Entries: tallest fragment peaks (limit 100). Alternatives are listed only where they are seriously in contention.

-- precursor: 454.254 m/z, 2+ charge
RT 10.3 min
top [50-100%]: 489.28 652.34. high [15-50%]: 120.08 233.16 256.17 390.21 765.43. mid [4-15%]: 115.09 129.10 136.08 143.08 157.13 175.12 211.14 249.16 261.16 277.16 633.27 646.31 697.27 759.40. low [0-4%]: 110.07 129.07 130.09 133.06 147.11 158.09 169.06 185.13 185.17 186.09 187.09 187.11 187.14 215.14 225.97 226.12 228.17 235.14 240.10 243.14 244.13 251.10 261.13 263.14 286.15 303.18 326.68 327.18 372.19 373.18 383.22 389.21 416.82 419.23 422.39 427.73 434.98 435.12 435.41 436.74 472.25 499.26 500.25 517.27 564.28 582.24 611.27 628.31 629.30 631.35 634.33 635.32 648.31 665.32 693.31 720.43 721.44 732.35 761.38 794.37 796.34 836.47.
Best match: AAIYVSQR
Est. probability: 99%
Modified residues: none | Molecular formula: C40H66N12O12 | Intensity explained: 65% | Bonds covered: 7 of 7 | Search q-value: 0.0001 | Protein match: 5-demethoxyubiquinone hydroxylase, mitochondrial (COQ7, A0A2U9BPU5) | Residues: 213-220 | Order not fixed by the main ion series: none
Peak labels: 115.09 a2, 136.08 Imm-Y, 143.08 b2, 157.13 AI-CO internal, 158.09 y1-NH3, 175.12 y1, 185.13 AI internal, 187.11 VS internal, 228.17 a3, 235.14 YV-CO internal, 249.16 IY-CO internal, 256.17 b3, 263.14 YV internal, 277.16 IY internal, 286.15 y2-NH3, 303.18 y2, 326.68 y5²⁺, 373.18 y3-NH3, 383.22 y6²⁺, 390.21 y3, 419.23 b4, 472.25 y4-NH3, 489.28 y4, 634.33 y5-H2O, 635.32 y5-NH3, 652.34 y5, 765.43 y6, 836.47 y7
Another precursor seems to contribute: FLEQQNK, charge 2, m/z 453.74; its peaks: 147.11 y1, 261.16 b2, 389.21 y3, 517.27 y4, 646.31 y5, 759.40 y6

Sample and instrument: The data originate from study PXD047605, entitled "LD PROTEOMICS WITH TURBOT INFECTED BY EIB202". Species sampled: Scophthalmus maximus. Sample details: material: liver lipid droplets; time: 48 hours post-injection; treatment: PBS injection (control). Digest: trypsin. Acquisition: HCD on Q Exactive HF.